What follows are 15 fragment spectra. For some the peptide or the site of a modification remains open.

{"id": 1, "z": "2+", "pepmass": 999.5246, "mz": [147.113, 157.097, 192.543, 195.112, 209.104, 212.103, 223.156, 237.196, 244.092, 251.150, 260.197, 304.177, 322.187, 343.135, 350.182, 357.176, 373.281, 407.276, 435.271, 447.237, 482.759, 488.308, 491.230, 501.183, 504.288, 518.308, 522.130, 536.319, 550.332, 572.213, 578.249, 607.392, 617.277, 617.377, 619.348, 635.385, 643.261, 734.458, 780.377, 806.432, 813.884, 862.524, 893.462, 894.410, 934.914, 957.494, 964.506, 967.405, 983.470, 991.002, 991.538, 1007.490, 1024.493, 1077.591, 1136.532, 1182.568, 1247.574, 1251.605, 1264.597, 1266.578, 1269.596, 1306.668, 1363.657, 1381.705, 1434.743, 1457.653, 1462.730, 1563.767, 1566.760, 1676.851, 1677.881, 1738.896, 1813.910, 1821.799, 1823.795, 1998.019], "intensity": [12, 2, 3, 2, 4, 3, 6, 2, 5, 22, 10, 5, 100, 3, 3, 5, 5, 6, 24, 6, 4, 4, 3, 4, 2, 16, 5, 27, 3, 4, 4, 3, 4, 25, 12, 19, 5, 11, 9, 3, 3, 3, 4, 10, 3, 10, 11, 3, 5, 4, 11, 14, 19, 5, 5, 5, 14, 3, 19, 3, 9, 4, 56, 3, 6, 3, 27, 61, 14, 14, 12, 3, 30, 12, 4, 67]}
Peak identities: 147.113 -> y1 +K; 260.197 -> y2 +L; 373.281 -> y3 +L; 488.308 -> y4 +D; 619.348 -> y5 +M; 894.410 -> y7 +C(+57.02)D; 1007.490 -> y8 +L; 1136.532 -> y9 +E; 1264.597 -> y10 +Q; 1363.657 -> y11 +V; 1462.730 -> y12 +V; 1563.767 -> y13 +T; 1676.851 -> y14 +L; 1813.910 -> y15 +H; 322.187 -> b3 +LAH; 435.271 -> b4 +L; 536.319 -> b5 +T; 635.385 -> b6 +V; 734.458 -> b7 +V; 862.524 -> b8 +Q; 1247.574 -> y10-NH3; 304.177 -> b3-H2O; 518.308 -> b5-H2O; 617.377 -> b6-H2O; 407.276 -> a4; 607.392 -> a6; 991.002 -> parent-NH3^2+; 209.104 -> int. AH; 223.156 -> int. HL-CO; 251.150 -> int. HL; 357.176 -> int. VQE; 522.130 -> int. C(+57.02)DMD
Potential peptides: {"LAHLTVVQELC(+57.02)DMDLLK": "99%"}
Precursor mass error: +1.0 ppm; Intensity explained: 66%; Cleavages seen: 14 of 16; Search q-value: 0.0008; Protein match: Vitellogenin (NEMVEDRAFT_v1g205229, A7S177)

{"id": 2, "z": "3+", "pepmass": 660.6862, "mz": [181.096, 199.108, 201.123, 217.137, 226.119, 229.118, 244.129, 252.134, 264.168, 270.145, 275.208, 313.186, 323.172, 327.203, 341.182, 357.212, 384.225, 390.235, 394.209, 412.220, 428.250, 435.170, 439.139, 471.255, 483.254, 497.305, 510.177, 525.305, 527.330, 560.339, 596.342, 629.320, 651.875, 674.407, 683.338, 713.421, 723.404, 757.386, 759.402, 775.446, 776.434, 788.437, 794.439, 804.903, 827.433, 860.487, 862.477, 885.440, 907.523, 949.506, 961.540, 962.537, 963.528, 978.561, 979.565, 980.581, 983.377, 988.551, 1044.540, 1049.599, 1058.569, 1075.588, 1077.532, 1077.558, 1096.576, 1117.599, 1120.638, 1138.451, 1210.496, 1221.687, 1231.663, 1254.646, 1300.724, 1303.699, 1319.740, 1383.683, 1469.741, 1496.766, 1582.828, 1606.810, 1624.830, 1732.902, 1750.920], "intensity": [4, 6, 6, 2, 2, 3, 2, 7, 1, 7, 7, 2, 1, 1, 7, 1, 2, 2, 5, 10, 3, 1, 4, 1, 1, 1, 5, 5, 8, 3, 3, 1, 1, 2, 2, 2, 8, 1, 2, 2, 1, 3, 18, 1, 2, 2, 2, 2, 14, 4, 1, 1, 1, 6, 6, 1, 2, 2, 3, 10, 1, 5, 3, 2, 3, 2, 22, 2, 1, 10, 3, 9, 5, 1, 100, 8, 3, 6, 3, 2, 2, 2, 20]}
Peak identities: 527.330 -> y5; 264.168 -> y5^2+; 674.407 -> y6 +F; 788.437 -> y7 +N; 988.551 -> y9 +SL; 1117.599 -> y10 +E; 1254.646 -> y11 +H; 1469.741 -> y13 +SQ; 1582.828 -> y14 +L; 827.433 -> y15^2+ +A; 1750.920 -> y16 +P; 229.118 -> b2 +VE; 683.338 -> y12-NH3^2+; 1732.902 -> y16-H2O; 201.123 -> a2
Potential peptides: {"VEPALSQHESLNFPVGVR picked at isotope +1": "99%"}
Intensity explained: 15%; Cleavages seen: 10 of 17; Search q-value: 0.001; Protein match: Cadherin domain-containing protein (NEMVEDRAFT_v1g167342, A7S7D3)

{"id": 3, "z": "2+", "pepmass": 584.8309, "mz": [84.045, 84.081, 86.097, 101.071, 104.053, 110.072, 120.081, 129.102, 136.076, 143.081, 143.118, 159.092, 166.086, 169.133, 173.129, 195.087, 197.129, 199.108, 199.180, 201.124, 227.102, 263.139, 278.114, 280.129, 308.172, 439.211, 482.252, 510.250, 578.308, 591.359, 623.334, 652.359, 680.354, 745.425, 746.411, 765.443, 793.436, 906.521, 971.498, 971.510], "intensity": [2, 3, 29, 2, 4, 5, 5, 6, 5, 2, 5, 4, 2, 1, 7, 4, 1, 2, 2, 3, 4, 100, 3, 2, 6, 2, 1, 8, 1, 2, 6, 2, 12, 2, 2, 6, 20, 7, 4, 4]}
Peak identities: 166.086 -> y1 +F; 263.139 -> y2 +P; 195.087 -> b2 +GH; 308.172 -> b3 +I; 439.211 -> b4 +M; 510.250 -> b5 +A; 623.334 -> b6 +I; 680.354 -> b7 +G; 793.436 -> b8 +L; 906.521 -> b9 +I; 482.252 -> a5; 652.359 -> a7; 765.443 -> a8; 86.097 -> L/I immonium; 104.053 -> M immonium; 110.072 -> H immonium; 120.081 -> F immonium
Potential peptides: {"GHIMAIGLIPF": "99%"}
Precursor mass error: -0.2 ppm; Intensity explained: 76%; Cleavages seen: 9 of 10; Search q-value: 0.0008; Protein match: Uncharacterized protein (NEMVEDRAFT_v1g242082, A7S0Z4)

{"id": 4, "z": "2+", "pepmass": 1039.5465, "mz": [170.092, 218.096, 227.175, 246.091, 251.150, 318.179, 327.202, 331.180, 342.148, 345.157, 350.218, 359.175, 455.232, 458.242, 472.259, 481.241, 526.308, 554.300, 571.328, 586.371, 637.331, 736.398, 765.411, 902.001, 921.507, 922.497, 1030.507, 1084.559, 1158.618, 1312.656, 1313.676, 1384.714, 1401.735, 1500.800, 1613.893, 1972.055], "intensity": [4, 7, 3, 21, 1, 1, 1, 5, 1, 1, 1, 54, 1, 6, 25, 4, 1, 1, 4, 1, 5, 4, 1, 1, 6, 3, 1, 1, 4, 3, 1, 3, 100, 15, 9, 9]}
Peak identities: 921.507 -> y8; 359.175 -> b3 +LNM; 472.259 -> b4 +I; 637.331 -> y12-H2O^2+; 342.148 -> b3-NH3; 455.232 -> b4-NH3; 331.180 -> a3; 1030.507 -> parent-NH3^2+
Potential peptides: {"LNMIQGEIAEGLAAKEDFK picked at isotope +1": "45%", "another sequence or form": "55%"}

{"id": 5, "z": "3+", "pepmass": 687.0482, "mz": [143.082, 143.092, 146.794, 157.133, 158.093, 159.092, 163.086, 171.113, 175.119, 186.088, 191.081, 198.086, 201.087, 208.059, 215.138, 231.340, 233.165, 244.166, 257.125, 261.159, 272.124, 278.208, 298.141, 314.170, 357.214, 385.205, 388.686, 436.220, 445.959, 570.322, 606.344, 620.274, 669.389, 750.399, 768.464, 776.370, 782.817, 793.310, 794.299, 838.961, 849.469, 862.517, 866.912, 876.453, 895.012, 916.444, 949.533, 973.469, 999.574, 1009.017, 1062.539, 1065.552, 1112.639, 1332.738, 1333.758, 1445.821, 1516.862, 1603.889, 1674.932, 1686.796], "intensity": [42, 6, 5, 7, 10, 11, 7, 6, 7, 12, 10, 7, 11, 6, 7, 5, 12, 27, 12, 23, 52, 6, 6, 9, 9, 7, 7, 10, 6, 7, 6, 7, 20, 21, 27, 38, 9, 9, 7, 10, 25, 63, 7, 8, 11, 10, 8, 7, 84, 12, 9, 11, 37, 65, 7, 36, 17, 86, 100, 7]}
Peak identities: 175.119 -> y1 +R; 862.517 -> y7; 999.574 -> y8 +H; 1112.639 -> y9 +L; 1332.738 -> y11 +GY; 1445.821 -> y12 +I; 1516.862 -> y13 +A; 1603.889 -> y14 +S; 1674.932 -> y15 +A; 143.082 -> b2 +AA; 272.124 -> b3 +E; 385.205 -> b4 +I; 158.093 -> y1-NH3; 357.214 -> a4; 171.113 -> int. IG; 201.087 -> int. AE; 314.170 -> int. AEI
Potential peptides: {"AAEIASAIGYLHGLQIIYR": "99%"}
Precursor mass error: -1.7 ppm; Intensity explained: 58%; Cleavages seen: 11 of 18; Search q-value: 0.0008; Protein match: Uncharacterized protein (NEMVEDRAFT_v1g115630, A7SEW2)

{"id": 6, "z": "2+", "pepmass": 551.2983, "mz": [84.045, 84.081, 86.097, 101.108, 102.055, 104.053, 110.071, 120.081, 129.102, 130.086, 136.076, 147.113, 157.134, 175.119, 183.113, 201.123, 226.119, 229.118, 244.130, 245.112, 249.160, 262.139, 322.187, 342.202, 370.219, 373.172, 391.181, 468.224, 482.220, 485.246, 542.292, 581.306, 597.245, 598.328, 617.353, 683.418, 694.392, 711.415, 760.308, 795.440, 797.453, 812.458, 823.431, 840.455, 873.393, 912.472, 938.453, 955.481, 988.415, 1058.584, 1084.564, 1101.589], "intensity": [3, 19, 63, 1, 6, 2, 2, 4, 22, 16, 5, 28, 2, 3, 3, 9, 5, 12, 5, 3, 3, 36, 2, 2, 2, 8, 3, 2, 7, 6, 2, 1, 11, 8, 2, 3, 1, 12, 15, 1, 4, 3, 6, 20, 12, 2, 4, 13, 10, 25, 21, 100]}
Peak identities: 147.113 -> y1 +K; 262.139 -> y2 +D; 391.181 -> y3 +E; 617.353 -> y5 +LL; 370.219 -> b3 +(+43.01)-GLR; 485.246 -> b4 +D; 598.328 -> b5 +L; 711.415 -> b6 +L; 840.455 -> b7 +E; 955.481 -> b8 +D; 129.102 -> y1-H2O; 130.086 -> y1-NH3; 244.130 -> y2-H2O; 245.112 -> y2-NH3; 373.172 -> y3-H2O; 468.224 -> b4-NH3; 581.306 -> b5-NH3; 694.392 -> b6-NH3; 823.431 -> b7-NH3; 938.453 -> b8-NH3; 683.418 -> a6; 812.458 -> a7; 542.292 -> parent-H2O^2+; 1101.589 -> parent; 201.123 -> int. DL-CO; 229.118 -> int. DL; 342.202 -> int. DLL; 84.045 -> E-H2O immonium; 84.081 -> K-NH3 immonium; 86.097 -> L/I immonium; 101.108 -> K immonium; 102.055 -> E immonium
Potential peptides: {"(+43.01)-GLRDLLEDK": "85%", "another sequence or form": "15%"}
Precursor mass error: -0.5 ppm; Intensity explained: 75%; Cleavages seen: 6 of 8; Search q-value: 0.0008

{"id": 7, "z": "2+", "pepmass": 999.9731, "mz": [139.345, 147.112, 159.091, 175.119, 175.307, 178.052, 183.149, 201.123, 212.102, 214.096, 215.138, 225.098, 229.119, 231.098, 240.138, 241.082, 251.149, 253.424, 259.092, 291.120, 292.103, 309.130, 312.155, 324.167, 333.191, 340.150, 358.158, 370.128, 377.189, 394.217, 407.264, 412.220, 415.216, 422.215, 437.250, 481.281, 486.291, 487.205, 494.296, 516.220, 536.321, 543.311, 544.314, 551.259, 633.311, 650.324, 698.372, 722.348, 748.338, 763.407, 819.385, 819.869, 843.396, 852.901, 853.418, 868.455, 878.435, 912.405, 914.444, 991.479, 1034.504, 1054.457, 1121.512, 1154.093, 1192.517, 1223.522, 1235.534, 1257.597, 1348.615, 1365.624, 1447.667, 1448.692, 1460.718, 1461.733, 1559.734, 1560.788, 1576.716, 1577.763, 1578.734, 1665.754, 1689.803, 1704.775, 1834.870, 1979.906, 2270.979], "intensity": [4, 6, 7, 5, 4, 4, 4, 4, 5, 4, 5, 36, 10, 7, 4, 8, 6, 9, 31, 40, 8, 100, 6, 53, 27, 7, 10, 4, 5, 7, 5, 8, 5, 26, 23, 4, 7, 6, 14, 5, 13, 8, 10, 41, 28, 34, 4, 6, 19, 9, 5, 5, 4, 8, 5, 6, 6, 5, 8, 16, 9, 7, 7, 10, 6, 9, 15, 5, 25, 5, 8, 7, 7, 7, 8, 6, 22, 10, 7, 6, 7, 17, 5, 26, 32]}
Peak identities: 147.112 -> y1 +K; 333.191 -> y2 +W; 633.311 -> y4 +NW; 748.338 -> y5 +D; 1235.534 -> y9; 1348.615 -> y10 +L; 1447.667 -> y11 +V; 1576.716 -> y12 +E; 1689.803 -> y13 +I; 309.130 -> b3 +GNH; 422.215 -> b4 +I; 551.259 -> b5 +E; 650.324 -> b6 +V; 763.407 -> b7 +L; 878.435 -> b8 +D; 1365.624 -> b12; 1665.754 -> b14 +NW; 291.120 -> b3-H2O; 292.103 -> b3-NH3; 394.217 -> a4; 201.123 -> int. EV-CO; 229.119 -> int. EV; 251.149 -> int. HI; 487.205 -> int. NWW; 159.091 -> W immonium
Potential peptides: {"GNHIEVLDKEDDNWWK picked at isotope +1": "99%"}
Intensity explained: 45%; Cleavages seen: 10 of 15; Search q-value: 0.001; Protein match: SH3 domain-containing protein (NEMVEDRAFT_v1g195585, A7T2F6)

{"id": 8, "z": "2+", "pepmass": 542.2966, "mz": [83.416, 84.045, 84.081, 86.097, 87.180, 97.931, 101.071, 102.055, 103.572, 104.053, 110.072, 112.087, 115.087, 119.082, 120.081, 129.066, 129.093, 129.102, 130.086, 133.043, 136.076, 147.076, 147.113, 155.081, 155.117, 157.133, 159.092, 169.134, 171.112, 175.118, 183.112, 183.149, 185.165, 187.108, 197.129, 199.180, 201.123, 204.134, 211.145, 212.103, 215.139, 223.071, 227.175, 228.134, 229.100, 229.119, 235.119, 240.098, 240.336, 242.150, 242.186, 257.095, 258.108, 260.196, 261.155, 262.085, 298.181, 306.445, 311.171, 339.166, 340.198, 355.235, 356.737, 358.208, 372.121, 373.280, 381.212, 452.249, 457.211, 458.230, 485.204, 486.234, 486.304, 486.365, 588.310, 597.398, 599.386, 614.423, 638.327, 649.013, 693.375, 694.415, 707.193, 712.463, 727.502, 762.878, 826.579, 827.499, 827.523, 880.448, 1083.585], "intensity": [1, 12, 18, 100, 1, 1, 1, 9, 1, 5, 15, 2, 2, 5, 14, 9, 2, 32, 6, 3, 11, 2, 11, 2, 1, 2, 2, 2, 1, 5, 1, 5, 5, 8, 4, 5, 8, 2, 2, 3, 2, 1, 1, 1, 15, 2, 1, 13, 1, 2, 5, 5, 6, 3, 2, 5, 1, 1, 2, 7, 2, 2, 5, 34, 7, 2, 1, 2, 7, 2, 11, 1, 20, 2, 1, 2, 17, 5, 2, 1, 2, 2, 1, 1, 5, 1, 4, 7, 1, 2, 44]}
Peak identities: 147.113 -> y1 +K; 204.134 -> y2 +G; 261.155 -> y3 +G; 358.208 -> y4 +P; 486.304 -> y5 +K; 599.386 -> y6 +L; 712.463 -> y7 +L; 356.737 -> y7^2+; 827.499 -> y8 +D; 257.095 -> b2 +C(+39.99)L; 372.121 -> b3 +D; 485.204 -> b4 +L; 880.448 -> b8; 129.102 -> y1-H2O; 130.086 -> y1-NH3; 187.108 -> y2-NH3; 340.198 -> y4-H2O; 229.100 -> a2; 457.211 -> a4; 1083.585 -> parent; 155.081 -> int. PG; 199.180 -> int. LL-CO; 201.123 -> int. LD-CO; 212.103 -> int. PGG; 227.175 -> int. LL; 229.119 -> int. LD; 242.186 -> int. LK; 84.081 -> K-NH3 immonium; 86.097 -> L/I immonium
Potential peptides: {"C(+39.99)LDLLKPGGK": "75%", "another sequence or form": "25%"}

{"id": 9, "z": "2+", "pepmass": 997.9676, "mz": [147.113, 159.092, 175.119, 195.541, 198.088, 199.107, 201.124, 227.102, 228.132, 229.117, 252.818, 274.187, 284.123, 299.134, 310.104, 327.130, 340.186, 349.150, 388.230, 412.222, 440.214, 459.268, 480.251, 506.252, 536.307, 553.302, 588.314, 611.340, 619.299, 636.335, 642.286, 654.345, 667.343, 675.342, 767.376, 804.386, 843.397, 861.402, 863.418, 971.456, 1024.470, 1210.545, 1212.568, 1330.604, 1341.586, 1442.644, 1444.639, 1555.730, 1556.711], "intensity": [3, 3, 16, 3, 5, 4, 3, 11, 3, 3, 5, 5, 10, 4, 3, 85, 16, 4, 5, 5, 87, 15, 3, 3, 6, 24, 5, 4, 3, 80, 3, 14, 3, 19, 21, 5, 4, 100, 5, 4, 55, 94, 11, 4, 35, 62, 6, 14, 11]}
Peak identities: 175.119 -> y1 +R; 274.187 -> y2 +V; 388.230 -> y3 +N; 459.268 -> y4 +A; 588.314 -> y5 +E; 675.342 -> y6 +S; 804.386 -> y7 +E; 861.402 -> y8 +G; 1210.545 -> y10 +W(+15.99)F; 1341.586 -> y11 +M; 1442.644 -> y12 +T; 1555.730 -> y13 +L; 198.088 -> b2 +(+43.01)-GP; 327.130 -> b3 +E; 440.214 -> b4 +L; 553.302 -> b5 +L; 654.345 -> b6 +T; 843.397 -> y8-H2O; 636.335 -> b6-H2O; 767.376 -> b7-H2O; 299.134 -> a3; 412.222 -> a4; 199.107 -> int. PE-CO; 227.102 -> int. PE; 340.186 -> int. PEL; 159.092 -> W immonium
Potential peptides: {"(+43.01)-GPELLTMW(+15.99)FGESEANVR": "90%"}
Precursor mass error: +0.1 ppm; Intensity explained: 82%; Cleavages seen: 14 of 16; Protein match: vesicle-fusing ATPase (NEMVEDRAFT_v1g190325, A7SJ61)

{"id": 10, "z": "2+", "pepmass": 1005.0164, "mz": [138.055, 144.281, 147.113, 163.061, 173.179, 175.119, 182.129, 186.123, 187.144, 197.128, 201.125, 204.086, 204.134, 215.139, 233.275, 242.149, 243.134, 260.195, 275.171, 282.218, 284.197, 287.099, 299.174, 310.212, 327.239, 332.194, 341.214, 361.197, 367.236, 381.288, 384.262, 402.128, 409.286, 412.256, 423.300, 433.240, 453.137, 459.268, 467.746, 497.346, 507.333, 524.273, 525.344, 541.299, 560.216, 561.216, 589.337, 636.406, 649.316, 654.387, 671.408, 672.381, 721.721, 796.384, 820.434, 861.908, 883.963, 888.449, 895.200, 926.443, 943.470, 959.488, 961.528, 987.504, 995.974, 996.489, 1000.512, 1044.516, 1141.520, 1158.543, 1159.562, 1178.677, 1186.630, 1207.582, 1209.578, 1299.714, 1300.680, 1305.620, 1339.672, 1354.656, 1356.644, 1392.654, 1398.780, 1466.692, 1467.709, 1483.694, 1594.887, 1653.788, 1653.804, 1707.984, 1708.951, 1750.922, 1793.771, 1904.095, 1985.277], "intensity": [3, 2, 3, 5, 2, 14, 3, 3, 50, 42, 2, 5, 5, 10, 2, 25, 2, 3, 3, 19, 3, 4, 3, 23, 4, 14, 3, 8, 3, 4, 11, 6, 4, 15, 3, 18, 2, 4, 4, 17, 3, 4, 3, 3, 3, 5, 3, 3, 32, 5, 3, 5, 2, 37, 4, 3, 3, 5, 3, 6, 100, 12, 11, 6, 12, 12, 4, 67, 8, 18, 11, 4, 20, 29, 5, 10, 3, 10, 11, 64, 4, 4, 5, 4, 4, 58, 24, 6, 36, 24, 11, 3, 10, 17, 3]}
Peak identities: 175.119 -> y1 +R; 361.197 -> y2 +W; 943.470 -> y7; 1044.516 -> y8 +T; 1207.582 -> y9 +Y; 1354.656 -> y10 +F; 1483.694 -> y11 +E; 1653.804 -> y13 +GL; 883.963 -> y14^2+ +L; 242.149 -> b3 +AGL; 412.256 -> b5 +LG; 525.344 -> b6 +L; 654.387 -> b7 +E; 926.443 -> y7-NH3; 1466.692 -> y11-NH3; 507.333 -> b6-H2O; 384.262 -> a5; 497.346 -> a6; 284.197 -> int. GLL
Potential peptides: {"AGLLGLEFYTPENNKWR picked at isotope +1": "99%"}
Intensity explained: 42%; Cleavages seen: 10 of 16; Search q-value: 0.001

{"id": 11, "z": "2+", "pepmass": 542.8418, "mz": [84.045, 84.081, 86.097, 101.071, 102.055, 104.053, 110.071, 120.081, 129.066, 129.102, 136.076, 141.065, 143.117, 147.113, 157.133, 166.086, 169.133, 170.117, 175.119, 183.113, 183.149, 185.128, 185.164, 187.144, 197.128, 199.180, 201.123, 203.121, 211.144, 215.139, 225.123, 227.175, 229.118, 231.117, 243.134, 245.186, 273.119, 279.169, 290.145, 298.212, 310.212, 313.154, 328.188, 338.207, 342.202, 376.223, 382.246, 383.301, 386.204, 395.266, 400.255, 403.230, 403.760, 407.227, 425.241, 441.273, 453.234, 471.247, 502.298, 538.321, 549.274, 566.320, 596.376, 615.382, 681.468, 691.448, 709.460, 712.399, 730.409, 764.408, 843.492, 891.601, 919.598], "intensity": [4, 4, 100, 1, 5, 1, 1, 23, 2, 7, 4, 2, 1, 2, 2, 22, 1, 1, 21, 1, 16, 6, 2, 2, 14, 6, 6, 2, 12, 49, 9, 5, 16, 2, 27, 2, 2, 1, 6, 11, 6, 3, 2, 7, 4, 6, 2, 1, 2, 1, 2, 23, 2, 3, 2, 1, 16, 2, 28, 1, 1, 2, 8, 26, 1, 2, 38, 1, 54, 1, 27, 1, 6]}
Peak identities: 166.086 -> y1 +F; 279.169 -> y2 +I; 376.223 -> y3 +P; 400.255 -> b4; 596.376 -> b6 +PV; 709.460 -> b7 +L; 403.760 -> b8^2+ +P; 919.598 -> b9 +I; 382.246 -> b4-H2O; 691.448 -> b7-H2O; 681.468 -> a7; 891.601 -> a9; 310.212 -> int. PVL; 84.081 -> K-NH3 immonium; 86.097 -> L/I immonium; 120.081 -> F immonium
Potential peptides: {"KGITPVLPIF": "99%"}
Precursor mass error: -0.2 ppm; Intensity explained: 33%; Cleavages seen: 5 of 9; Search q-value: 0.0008; Protein match: TOG domain-containing protein (NEMVEDRAFT_v1g168356, A7SAH1)

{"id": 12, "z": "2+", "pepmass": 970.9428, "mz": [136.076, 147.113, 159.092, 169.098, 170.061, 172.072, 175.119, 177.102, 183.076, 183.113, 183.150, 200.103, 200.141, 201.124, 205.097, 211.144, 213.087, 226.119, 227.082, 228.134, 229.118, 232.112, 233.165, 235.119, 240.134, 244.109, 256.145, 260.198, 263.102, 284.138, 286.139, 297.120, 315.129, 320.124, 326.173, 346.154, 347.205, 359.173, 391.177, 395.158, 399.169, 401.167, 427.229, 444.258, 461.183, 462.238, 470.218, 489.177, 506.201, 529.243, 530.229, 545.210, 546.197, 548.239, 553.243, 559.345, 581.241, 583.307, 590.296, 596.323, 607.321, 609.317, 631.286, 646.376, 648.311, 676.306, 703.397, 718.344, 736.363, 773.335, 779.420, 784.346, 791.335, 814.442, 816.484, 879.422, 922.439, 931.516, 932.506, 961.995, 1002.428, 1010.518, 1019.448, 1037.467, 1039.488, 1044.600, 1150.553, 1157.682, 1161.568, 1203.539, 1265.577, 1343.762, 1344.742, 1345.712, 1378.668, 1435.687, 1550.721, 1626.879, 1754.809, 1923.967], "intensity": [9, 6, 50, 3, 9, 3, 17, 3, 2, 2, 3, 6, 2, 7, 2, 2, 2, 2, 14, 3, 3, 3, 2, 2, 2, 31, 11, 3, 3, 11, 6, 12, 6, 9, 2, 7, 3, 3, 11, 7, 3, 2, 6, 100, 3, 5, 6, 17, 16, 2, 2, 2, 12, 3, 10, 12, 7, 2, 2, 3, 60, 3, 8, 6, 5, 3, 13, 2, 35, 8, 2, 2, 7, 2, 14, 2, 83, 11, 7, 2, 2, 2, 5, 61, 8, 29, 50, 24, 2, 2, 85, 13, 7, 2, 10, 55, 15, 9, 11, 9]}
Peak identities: 175.119 -> y1 +R; 347.205 -> y3 +AT; 444.258 -> y4 +P; 607.321 -> y5 +Y; 736.363 -> y6 +E; 922.439 -> y7 +W; 1037.467 -> y8 +D; 1150.553 -> y9 +L; 1265.577 -> y10 +D; 1378.668 -> y11 +L; 1435.687 -> y12 +G; 718.344 -> y12^2+; 1550.721 -> y13 +D; 1754.809 -> y15 +GF; 244.109 -> b2 +WG; 391.177 -> b3 +F; 506.201 -> b4 +D; 676.306 -> b6 +GL; 791.335 -> b7 +D; 1019.448 -> b9 +LD; 427.229 -> y4-NH3; 590.296 -> y5-NH3; 545.210 -> b5-H2O; 773.335 -> b7-H2O; 648.311 -> a6; 169.098 -> int. PA; 177.102 -> int. GF-CO; 201.124 -> int. LD-CO; 205.097 -> int. GF; 229.118 -> int. LD; 263.102 -> int. FD; 286.139 -> int. DGL; 320.124 -> int. GFD; 401.167 -> int. DGLD; 530.229 -> int. DLDW; 136.076 -> Y immonium; 159.092 -> W immonium
Potential peptides: {"WGFDGLDLDWEYPATR": "99%"}
Precursor mass error: -1.6 ppm; Intensity explained: 67%; Cleavages seen: 14 of 15; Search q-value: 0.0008

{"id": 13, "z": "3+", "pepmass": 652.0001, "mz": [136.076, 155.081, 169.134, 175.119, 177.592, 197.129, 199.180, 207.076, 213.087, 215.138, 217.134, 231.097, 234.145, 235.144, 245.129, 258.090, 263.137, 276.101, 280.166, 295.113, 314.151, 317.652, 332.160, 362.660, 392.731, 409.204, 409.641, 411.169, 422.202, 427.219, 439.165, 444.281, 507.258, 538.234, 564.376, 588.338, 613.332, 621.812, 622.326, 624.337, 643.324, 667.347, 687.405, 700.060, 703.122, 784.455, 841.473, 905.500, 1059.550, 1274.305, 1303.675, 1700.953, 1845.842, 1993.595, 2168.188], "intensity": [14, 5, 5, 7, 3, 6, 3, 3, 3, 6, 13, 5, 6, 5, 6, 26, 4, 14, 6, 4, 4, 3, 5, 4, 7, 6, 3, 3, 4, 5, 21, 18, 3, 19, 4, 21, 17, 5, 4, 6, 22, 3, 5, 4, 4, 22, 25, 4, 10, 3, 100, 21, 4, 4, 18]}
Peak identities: 234.145 -> y2 +SK; 444.281 -> y4 +PI; 588.338 -> y6 +GS; 687.405 -> y7 +V; 784.455 -> y8 +P; 392.731 -> y8^2+; 841.473 -> y9 +G; 1059.550 -> y11 +SM; 1303.675 -> y13 +PF; 276.101 -> b2 +(+43.01)-TM; 439.165 -> b3 +Y; 538.234 -> b4 +V; 258.090 -> b2-H2O; 411.169 -> a3; 155.081 -> int. GP; 169.134 -> int. PV-CO; 197.129 -> int. PV; 217.134 -> int. PF-CO; 235.144 -> int. YV-CO; 245.129 -> int. PF; 263.137 -> int. YV; 295.113 -> int. MY; 314.151 -> int. PFS-H2O; 332.160 -> int. PFS; 136.076 -> Y immonium
Potential peptides: {"(+43.01)-TMYVLPFSMGPVGSPISK": "90%"}
Precursor mass error: +2.3 ppm; Intensity explained: 67%; Cleavages seen: 11 of 17; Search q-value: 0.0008; Protein match: phosphoenolpyruvate carboxykinase (GTP) (NEMVEDRAFT_v1g166166, A7S416)

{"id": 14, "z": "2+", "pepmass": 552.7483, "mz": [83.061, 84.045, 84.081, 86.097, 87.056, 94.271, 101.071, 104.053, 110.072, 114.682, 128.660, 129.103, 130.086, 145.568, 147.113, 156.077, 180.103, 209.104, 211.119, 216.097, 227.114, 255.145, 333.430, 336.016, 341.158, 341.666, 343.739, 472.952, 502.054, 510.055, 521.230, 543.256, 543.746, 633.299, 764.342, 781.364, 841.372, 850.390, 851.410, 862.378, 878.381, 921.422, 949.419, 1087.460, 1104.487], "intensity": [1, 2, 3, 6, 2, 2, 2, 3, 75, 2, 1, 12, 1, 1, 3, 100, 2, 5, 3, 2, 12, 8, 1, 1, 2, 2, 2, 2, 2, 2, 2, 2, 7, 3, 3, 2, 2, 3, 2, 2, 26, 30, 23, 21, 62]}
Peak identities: 156.077 -> y1 +H; 227.114 -> y2 +A; 341.158 -> y3 +N; 633.299 -> b5; 764.342 -> b6 +M; 878.381 -> b7 +N; 949.419 -> b8 +A; 209.104 -> y2-H2O; 211.119 -> b2-NH3; 850.390 -> a7; 921.422 -> a8; 543.746 -> parent-H2O^2+; 1104.487 -> parent; 84.045 -> E-H2O immonium; 87.056 -> N immonium; 104.053 -> M immonium; 110.072 -> H immonium
Potential peptides: {"ARFEEMNAH": "95%"}
Precursor mass error: +0.2 ppm; Intensity explained: 80%; Cleavages seen: 4 of 8; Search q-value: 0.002; Protein match: Heat shock protein 70 (NEMVEDRAFT_v1g195315, A7T144)

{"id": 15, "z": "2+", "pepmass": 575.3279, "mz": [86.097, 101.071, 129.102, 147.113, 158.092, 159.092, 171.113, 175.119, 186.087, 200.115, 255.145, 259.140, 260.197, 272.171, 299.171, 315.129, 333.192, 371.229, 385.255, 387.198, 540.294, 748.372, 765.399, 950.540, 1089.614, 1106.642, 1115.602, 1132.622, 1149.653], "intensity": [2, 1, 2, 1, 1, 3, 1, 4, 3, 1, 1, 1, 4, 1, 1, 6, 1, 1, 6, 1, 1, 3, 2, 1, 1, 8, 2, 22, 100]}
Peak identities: 175.119 -> y1 +R; 272.171 -> y2 +P; 385.255 -> y3 +I; 950.540 -> y8; 200.115 -> b1 +(+43.01)-R; 765.399 -> b6; 158.092 -> y1-NH3; 255.145 -> y2-NH3; 748.372 -> b6-NH3; 1149.653 -> parent; 86.097 -> L/I immonium
Potential peptides: {"(+43.01)-RHISLDIPR": "40%", "another sequence or form": "60%"}

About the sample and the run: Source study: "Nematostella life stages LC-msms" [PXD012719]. Source species: Nematostella vectensis. Proteins were proteolysed with trypsin. Run on Q Exactive. The software merged each recognised isotope cluster into one peak at charge 1.